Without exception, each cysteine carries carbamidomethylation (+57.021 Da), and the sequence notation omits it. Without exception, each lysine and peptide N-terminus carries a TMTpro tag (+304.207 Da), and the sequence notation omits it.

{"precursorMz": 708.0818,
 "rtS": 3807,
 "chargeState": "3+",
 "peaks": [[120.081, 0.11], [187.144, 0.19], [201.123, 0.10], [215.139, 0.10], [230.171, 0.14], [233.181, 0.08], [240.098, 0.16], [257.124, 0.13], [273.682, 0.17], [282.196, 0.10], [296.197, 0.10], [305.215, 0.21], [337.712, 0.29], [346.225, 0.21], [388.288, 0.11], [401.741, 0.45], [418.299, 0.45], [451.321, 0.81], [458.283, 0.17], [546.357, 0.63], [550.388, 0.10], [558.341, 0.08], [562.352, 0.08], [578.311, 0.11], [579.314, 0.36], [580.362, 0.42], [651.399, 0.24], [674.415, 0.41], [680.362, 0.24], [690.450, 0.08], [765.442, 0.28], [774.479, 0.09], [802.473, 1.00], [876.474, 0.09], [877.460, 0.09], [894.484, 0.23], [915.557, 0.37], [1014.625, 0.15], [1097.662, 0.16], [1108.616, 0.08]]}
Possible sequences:
1) LQQQIVTIENAEK (confident, 99%)
Mods: only the fixed ones; Elemental formula: C81[13C]14H162N20[15N]4O29; Monoisotopic mass: 2121.2291 Da; Precursor error: -2.6 ppm; Species: Homo sapiens; Order not shown by the fragments: T7-I8
Assignments: 802.473 is b4, 451.321 is y1, 546.357 is b2, 418.299 is b1, 580.362 is y2, 674.415 is b3, 915.557 is b5, 765.442 is y4, 651.399 is y3, 894.484 is y5, 305.215 is tag ion, 187.144 is int TI-CO, 1097.662 is b7-H2O, 1014.625 is b6, 257.124 is int QQ, 215.139 is int TI, 201.123 is int VT, 877.460 is y5-NH3, 774.479 is a4, 876.474 is y5-H2O, 562.352 is y2-H2O, 1108.616 is y7

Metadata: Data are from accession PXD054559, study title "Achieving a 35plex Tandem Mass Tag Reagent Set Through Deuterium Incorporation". The specimen is from Homo sapiens. Sample details: material: cells. The digest was prepared with trypsin. Fragmentation used: HCD.